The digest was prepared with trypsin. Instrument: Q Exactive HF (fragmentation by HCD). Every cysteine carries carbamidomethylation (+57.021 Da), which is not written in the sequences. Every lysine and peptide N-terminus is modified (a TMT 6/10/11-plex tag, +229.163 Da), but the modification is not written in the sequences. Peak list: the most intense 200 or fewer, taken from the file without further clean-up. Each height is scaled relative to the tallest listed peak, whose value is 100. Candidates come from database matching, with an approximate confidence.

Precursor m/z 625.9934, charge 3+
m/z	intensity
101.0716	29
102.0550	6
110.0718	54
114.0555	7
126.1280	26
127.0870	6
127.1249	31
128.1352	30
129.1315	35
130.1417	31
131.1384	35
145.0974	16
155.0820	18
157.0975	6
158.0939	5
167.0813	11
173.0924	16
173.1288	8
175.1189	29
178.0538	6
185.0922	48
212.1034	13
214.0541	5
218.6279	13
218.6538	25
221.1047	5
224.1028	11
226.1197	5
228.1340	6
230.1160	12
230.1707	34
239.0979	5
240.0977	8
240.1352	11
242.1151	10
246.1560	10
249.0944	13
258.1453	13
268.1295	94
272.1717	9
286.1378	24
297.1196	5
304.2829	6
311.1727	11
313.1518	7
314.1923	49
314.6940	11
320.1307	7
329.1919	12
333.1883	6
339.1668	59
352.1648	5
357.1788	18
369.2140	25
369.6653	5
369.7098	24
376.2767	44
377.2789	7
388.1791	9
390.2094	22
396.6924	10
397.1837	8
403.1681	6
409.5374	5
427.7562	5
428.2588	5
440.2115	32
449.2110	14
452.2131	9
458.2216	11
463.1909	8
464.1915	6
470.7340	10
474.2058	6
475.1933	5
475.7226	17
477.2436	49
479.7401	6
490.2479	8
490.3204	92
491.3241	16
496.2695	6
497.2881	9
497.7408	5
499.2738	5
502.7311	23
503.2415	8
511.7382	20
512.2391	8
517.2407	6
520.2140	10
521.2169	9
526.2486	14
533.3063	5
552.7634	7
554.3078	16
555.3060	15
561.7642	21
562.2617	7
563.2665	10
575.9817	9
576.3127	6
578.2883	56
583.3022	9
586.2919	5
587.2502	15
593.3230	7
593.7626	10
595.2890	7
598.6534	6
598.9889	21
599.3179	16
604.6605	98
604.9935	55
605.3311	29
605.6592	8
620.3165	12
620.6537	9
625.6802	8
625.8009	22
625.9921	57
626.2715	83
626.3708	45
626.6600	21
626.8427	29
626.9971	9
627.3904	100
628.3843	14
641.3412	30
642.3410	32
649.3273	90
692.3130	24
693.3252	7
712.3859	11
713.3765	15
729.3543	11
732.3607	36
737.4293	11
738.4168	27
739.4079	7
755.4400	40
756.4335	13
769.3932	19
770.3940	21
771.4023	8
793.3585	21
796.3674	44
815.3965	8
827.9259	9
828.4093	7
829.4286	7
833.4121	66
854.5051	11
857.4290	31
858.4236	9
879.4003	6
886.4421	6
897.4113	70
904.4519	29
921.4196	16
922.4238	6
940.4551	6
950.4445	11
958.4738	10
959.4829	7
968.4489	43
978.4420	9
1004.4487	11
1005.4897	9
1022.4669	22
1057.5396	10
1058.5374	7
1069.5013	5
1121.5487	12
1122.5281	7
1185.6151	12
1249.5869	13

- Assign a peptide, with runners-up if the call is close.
  GM(ox)EETQTVQHNK (high)

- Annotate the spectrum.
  [(101.0716, "imm. Q"), (102.0550, "imm. E"), (110.0718, "imm. H"), (126.1280, "reporter"), (127.1249, "reporter"), (128.1352, "reporter"), (129.1315, "reporter"), (130.1417, "reporter"), (131.1384, "reporter"), (230.1707, "intact tag"), (314.1923, "y3(2+)"), (314.6940, "y3(2+) M+1"), (369.7098, "y4-NH3(2+)"), (376.2767, "y1"), (377.2789, "y1 M+1"), (427.7562, "y5(2+)"), (490.3204, "y2"), (491.3241, "y2 M+1"), (499.2738, "b3-CH4SO"), (533.3063, "y7-H2O(2+)"), (563.2665, "b3"), (604.6605, "precursor-CH4SO(3+)"), (604.9935, "precursor-CH4SO(3+) M+1"), (605.3311, "precursor-CH4SO(3+) M+2"), (620.3165, "precursor-NH3(3+)"), (620.6537, "precursor-NH3(3+) M+1"), (625.9921, "precursor(3+)"), (692.3130, "b4"), (737.4293, "y4-H2O"), (738.4168, "y4-NH3"), (755.4400, "y4"), (793.3585, "b5"), (854.5051, "y5"), (921.4196, "b6"), (922.4238, "b6 M+1"), (958.4738, "b7-CH4SO"), (959.4829, "b7-CH4SO M+1"), (1004.4487, "b7-H2O"), (1022.4669, "b7"), (1057.5396, "b8-CH4SO"), (1058.5374, "b8-CH4SO M+1"), (1121.5487, "b8"), (1249.5869, "b9")]

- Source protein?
  VPS37B subunit of ESCRT-I (Vps37b, D3ZU64), residues 34 to 45.

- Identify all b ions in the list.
  b3, b4, b5, b6, b7, b8 and b9.